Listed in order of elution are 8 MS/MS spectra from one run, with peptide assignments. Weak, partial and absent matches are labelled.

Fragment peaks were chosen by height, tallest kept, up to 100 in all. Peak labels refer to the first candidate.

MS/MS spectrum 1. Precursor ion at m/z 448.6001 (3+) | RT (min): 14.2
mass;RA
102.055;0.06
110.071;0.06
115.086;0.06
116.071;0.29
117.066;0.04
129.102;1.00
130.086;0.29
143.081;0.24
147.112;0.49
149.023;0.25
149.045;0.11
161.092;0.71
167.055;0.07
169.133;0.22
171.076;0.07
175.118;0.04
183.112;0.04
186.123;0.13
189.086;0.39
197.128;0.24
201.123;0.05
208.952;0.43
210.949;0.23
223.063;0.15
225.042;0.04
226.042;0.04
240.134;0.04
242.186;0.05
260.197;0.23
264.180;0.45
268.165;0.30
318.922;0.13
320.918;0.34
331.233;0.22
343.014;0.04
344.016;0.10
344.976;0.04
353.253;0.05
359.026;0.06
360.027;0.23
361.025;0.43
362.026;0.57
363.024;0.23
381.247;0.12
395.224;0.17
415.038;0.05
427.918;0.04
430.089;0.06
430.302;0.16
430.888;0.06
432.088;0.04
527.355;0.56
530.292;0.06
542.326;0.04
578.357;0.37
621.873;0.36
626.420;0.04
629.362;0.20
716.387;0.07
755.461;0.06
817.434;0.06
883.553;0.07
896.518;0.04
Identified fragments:
147.112 y1
260.197 y2
331.233 y3
430.302 y4
527.355 y5
264.180 y5^2
626.420 y6
755.461 y7
883.553 y8
578.357 y11^2
621.873 y12^2
189.086 b2
817.434 b8
129.102 y1-H2O
130.086 y1-NH3
242.186 y2-H2O
171.076 b2-H2O
161.092 a2
268.165 int(PVA)
381.247 int(PVAI)
102.055 imm. E
Potential peptides:
#1 TSSGKKEVPVAIK (firm)
Observed mass: 1342.778 Da

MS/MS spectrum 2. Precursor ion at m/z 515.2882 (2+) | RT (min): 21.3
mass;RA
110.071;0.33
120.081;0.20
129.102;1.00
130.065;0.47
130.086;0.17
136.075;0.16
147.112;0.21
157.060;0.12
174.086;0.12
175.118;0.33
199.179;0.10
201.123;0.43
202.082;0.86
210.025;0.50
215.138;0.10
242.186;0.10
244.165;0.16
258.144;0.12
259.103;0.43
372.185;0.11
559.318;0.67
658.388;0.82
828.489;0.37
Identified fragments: no assignments
Potential peptides: no confident match
Observed mass: 1028.562 Da

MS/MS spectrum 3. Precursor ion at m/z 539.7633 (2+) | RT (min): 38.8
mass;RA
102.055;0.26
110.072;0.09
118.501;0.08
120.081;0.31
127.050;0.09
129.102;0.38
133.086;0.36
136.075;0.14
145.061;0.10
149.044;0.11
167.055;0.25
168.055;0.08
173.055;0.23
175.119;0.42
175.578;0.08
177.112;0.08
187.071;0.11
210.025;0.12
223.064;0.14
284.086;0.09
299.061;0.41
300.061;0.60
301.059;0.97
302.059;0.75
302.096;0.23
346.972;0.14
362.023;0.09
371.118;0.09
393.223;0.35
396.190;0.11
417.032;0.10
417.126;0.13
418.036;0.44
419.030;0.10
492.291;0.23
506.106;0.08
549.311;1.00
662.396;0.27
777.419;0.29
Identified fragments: no assignments
Potential peptides: no reliable match
Observed mass: 1077.512 Da

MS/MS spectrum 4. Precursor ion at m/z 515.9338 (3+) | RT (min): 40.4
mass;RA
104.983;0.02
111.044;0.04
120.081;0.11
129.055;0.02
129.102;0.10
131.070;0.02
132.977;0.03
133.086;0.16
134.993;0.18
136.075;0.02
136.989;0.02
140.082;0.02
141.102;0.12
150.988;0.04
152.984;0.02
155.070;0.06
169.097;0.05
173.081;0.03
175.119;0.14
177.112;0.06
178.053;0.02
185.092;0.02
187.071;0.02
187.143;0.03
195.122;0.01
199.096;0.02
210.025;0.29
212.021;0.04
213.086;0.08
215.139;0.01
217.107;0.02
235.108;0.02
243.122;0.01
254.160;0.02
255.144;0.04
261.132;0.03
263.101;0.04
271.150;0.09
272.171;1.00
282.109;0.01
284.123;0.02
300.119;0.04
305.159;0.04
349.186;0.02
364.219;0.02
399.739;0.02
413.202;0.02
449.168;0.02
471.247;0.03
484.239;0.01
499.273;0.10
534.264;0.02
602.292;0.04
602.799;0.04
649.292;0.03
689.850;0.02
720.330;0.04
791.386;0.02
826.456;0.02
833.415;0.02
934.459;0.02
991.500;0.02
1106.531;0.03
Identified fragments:
175.119 y1
272.171 y2
534.264 y4
649.292 y5
720.330 y6
833.415 y7
934.459 y8
169.097 b2
284.123 b3
484.239 b5
254.160 y2-H2O
255.144 y2-NH3
141.102 a2
185.092 int(PD-CO)
187.071 int(AD)
187.143 int(TL-CO)
213.086 int(PD)
215.139 int(TL)
235.108 int(DF-CO)
263.101 int(DF)
282.109 int(PDS-H2O)
300.119 int(PDS)
413.202 int(PDSL)
449.168 int(ADFD)
120.081 imm. F
Potential peptides:
#1 APDSLKTLADFDPR (firm)
Observed mass: 1544.780 Da

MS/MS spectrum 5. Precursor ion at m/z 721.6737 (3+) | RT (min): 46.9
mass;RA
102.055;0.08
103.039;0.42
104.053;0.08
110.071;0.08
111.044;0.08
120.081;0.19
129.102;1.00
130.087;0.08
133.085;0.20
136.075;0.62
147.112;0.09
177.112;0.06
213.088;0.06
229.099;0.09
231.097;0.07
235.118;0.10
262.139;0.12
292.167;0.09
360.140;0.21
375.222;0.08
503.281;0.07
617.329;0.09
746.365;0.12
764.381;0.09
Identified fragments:
147.112 y1
262.139 y2
375.222 y3
503.281 y5
617.329 y6
746.365 y7
292.167 b2
764.381 b6
129.102 y1-H2O
130.087 y1-NH3
360.140 int(PMM)
102.055 imm. E
104.053 imm. M
136.075 imm. Y
Potential peptides:
#1 YKPMMIITEYM(ox)ENGALDK (fair)
#2 YKPMM(ox)IITEYMENGALDK (speculative)
Observed mass: 2161.999 Da

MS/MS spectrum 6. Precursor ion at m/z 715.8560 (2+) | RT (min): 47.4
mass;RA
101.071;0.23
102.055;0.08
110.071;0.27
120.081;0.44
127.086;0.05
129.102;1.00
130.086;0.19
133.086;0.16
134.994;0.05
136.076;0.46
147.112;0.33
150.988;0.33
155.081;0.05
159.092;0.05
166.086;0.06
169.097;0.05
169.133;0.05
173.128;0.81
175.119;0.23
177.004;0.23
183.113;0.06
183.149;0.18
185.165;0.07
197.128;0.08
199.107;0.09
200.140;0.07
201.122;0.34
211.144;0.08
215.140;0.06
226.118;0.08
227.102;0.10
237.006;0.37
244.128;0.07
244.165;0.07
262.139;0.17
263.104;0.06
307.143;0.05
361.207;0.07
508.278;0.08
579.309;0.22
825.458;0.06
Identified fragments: no assignments
Potential peptides: unknown
Observed mass: 1429.697 Da

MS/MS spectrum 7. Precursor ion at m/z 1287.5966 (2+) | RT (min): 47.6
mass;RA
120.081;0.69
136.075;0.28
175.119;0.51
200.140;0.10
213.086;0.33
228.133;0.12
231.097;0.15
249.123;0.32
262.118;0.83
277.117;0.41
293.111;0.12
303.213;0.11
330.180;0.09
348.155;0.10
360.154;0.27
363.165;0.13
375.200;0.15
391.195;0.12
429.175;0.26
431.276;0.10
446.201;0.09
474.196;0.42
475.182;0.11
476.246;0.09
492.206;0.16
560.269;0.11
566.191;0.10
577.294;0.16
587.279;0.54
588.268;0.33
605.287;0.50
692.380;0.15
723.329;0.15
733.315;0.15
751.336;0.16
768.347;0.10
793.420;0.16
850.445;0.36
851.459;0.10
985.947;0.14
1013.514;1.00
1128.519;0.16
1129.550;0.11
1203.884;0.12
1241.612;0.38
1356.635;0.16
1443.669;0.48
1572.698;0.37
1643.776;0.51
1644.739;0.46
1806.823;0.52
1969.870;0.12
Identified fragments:
175.119 y1
303.213 y2
431.276 y3
692.380 y5
793.420 y6
850.445 y7
1013.514 y8
1128.519 y9
1241.612 y10
1356.635 y11
1443.669 y12
1572.698 y13
1643.776 y14
1806.823 y15
1969.870 y16
231.097 b2
492.206 b4
605.287 b5
768.347 b6
213.086 b2-H2O
360.154 b3-H2O
474.196 b4-H2O
475.182 b4-NH3
587.279 b5-H2O
588.268 b5-NH3
751.336 b6-NH3
577.294 a5
228.133 int(NL)
249.123 int(TF)
262.118 int(FN)
363.165 int(TFN)
375.200 int(FNL)
391.195 int(NLY)
476.246 int(TFNL)
120.081 imm. F
136.075 imm. Y
Potential peptides:
#1 ETFNLYYAESDLDYGTNFQKR (firm)
Observed mass: 2573.179 Da

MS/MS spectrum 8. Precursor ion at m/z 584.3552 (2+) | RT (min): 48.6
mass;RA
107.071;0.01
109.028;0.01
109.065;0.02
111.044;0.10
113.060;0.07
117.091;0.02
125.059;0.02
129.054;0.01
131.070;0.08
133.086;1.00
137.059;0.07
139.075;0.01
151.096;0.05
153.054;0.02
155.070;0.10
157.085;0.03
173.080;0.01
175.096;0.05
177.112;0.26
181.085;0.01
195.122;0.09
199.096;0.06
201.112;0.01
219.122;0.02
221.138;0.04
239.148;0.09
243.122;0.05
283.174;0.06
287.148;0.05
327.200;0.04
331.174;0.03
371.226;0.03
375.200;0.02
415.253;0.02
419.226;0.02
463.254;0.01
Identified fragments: no assignments
Potential peptides: no peptide assigned
Observed mass: 1166.696 Da

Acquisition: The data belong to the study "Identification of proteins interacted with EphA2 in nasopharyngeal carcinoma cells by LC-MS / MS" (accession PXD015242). Source species: Homo sapiens. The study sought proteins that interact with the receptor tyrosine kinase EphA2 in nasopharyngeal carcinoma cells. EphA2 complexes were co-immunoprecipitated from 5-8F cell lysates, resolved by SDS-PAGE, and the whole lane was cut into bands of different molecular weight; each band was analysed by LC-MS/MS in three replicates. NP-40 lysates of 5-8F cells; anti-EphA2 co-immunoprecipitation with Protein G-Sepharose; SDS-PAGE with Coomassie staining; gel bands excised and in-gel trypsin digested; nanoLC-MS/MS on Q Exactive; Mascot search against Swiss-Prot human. The sample: strain: 5-8F nasopharyngeal carcinoma cell line; material: cell lysate; health: nasopharyngeal carcinoma; extract: anti-EphA2 co-immunoprecipitate, SDS-PAGE in-gel tryptic digest. Protein cleavage by trypsin. Acquired on Q Exactive with HCD.